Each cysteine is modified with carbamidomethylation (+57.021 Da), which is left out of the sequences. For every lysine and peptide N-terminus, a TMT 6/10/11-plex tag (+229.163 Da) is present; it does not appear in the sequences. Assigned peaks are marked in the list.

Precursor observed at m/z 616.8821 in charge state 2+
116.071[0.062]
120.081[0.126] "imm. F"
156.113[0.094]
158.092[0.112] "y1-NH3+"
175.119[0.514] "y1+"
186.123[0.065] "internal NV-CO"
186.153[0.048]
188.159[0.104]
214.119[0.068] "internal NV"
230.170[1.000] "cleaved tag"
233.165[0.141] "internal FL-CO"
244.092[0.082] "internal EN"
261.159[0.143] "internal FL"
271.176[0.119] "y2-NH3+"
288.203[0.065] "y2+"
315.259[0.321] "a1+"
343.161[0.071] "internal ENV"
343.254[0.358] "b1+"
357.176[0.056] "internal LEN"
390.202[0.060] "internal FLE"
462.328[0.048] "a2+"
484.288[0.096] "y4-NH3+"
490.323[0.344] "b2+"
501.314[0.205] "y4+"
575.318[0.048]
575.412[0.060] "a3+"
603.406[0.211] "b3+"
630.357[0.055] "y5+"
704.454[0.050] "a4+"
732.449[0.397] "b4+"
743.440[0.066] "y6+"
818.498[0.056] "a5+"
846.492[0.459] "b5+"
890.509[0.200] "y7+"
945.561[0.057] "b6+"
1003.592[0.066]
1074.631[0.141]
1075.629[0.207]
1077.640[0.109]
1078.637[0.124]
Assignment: IFLENVIR [confident]
Mods: only the fixed ones; Monoisotopic mass: 1231.7491 Da; Mass error: +0.4 ppm; Bond coverage: 7 of 7; Measured neutral mass: 1231.750 Da

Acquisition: The proteins underwent trypsin digestion. The instrument was Q Exactive, and the fragmentation method was HCD.